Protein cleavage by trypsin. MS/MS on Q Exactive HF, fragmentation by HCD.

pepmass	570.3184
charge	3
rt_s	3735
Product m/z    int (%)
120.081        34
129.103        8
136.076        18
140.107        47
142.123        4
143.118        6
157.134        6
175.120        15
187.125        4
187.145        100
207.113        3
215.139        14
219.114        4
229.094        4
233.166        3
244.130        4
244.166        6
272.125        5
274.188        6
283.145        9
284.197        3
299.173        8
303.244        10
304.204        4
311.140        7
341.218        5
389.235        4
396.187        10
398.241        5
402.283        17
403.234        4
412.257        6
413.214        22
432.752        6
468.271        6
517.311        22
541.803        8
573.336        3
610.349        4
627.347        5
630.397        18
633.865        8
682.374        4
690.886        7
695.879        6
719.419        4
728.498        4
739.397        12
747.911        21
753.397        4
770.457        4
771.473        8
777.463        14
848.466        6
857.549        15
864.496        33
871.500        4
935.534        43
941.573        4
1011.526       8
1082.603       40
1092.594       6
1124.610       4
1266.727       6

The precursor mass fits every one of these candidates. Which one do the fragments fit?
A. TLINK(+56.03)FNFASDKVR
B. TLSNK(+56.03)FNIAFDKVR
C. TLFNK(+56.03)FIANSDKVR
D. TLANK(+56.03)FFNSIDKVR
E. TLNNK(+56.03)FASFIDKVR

Answer: E
Number of matched b and y ions: 6 for A, 6 for B, 6 for C, 7 for D and 19 for E.

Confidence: 90%
Labelled peaks:
* 120.08 = imm. F
* 175.12 = y1
* 187.15 = a2
* 215.14 = b2
* 219.11 = int(FA)
* 229.09 = int(NN)
* 244.13 = int(DK)
* 274.19 = y2
* 299.17 = int(NK(+56.03))
* 389.24 = y6++
* 402.28 = y3
* 403.23 = int(K(+56.03)FA)
* 413.21 = int(NNK(+56.03))
* 432.75 = y7++
* 468.27 = y8++
* 517.31 = y4
* 541.80 = y9++
* 627.35 = b5
* 630.40 = y5
* 633.87 = y10++
* 682.37 = y11-NH3++
* 690.89 = y11++
* 739.40 = y12-NH3++
* 747.91 = y12++
* 777.46 = y6
* 864.50 = y7
* 935.53 = y8
* 1082.60 = y9
* 1266.73 = y10